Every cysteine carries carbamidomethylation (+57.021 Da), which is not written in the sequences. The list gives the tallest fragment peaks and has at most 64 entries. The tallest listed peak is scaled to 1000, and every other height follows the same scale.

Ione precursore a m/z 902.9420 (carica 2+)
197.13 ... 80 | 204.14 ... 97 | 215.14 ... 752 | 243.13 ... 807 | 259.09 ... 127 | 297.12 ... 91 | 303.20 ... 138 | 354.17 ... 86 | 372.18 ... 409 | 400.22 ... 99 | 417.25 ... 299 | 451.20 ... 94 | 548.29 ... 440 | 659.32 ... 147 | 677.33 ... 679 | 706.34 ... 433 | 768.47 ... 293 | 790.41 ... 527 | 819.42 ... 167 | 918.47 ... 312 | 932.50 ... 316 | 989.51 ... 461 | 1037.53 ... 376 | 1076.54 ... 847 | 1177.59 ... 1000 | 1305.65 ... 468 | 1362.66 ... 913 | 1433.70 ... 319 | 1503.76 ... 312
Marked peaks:
- y2 +K[Formyl]K, 303.20
- y3 +N, 417.25
- y4 +M, 548.29
- y5 +E, 677.33
- y6 +I, 790.41
- y7 +Q, 918.47
- y8 +A, 989.51
- y9 +S, 1076.54
- y10 +T, 1177.59
- y12 +GA, 1305.65
- y13 +G, 1362.66
- y14 +A, 1433.70
- b2 +LE, 243.13
- b3 +E, 372.18
- y3-NH3, 400.22
- y5-H2O, 659.32
- b3-H2O, 354.17
- a2, 215.14
- int EE, 259.09
Peptide candidates:
- LEEAGGATSAQIEMNK[Formyl]K (confidence 0.90)
Modified residues: formylation on K16
Share of listed intensity explained: 80%
Bond coverage: 13 of 16
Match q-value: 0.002
Observed mass: 1803.869 Da
Stretches of unproven order: L1-E2, G6-A7, K16-K17

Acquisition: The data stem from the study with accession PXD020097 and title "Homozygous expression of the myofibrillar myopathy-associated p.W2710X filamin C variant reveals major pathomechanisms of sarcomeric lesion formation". Species: Mus musculus. Conditions of this sample: material: soleus muscle fiber sarcoplasm, laser-microdissected; extract: tryptic digest. The proteins were cleaved with trypsin. MS/MS acquired on Q Exactive.